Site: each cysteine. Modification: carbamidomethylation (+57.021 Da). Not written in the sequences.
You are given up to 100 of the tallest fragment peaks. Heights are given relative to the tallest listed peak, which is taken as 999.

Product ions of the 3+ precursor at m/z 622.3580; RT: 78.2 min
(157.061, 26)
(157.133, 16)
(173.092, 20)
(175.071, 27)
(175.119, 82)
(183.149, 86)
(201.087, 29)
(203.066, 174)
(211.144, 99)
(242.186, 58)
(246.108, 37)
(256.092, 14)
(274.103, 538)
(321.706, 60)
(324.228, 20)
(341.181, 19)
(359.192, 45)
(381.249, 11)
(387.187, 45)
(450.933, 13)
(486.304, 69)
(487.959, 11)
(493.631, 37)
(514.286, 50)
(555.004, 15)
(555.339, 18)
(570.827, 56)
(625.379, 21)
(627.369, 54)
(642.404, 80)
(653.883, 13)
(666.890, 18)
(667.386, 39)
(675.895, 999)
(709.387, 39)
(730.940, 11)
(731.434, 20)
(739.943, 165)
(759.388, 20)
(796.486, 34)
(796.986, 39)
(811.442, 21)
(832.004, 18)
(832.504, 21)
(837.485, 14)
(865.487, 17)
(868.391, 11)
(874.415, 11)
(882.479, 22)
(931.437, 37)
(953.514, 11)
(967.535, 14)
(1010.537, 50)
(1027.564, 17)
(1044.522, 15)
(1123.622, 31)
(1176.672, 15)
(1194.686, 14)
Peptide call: SDALKPLIGAAADRPLTR [0.99]
Modifications: none | Matched intensity: 89% | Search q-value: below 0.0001 | From protein: Anthranilate phosphoribosyltransferase (trpD, Q5LRH8) | Protein's organism: Ruegeria pomeroyi | Precursor neutral mass: 1864.052 Da
Annotation: 675.895 y13^2+; 274.103 b3; 203.066 b2; 739.943 y14^2+; 211.144 int(PL); 183.149 int(PL-CO); 175.119 y1; 642.404 y5; 486.304 y4; 321.706 y5^2+; 242.186 int(LK); 570.827 y11^2+; 627.369 y12^2+; 514.286 y10^2+; 1010.537 y10-NH3; 359.192 a4; 387.187 b4; 667.386 y13-NH3^2+; 796.986 y15^2+ M+1; 246.108 a3; 796.486 y15^2+; 1123.622 y11-NH3; 175.071 a2; 882.479 y8-NH3; 625.379 y5-NH3; 811.442 y7-NH3; 832.504 y16^2+ M+1; 731.434 y14-NH3^2+; 324.228 int(PLI); 555.339 y16^3+ M+1; 666.890 y13-H2O^2+; 832.004 y16^2+; 1027.564 y10; 555.004 y16^3+; 256.092 b3-H2O; 953.514 y9-NH3; 730.940 y14-H2O^2+; 381.249 int(PLIG)

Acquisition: Species listed for the study: Alteromonas macleodii and Ruegeria pomeroyi DSS-3. Enzymatic digestion was performed using trypsin. Spectrometer: Orbitrap Fusion.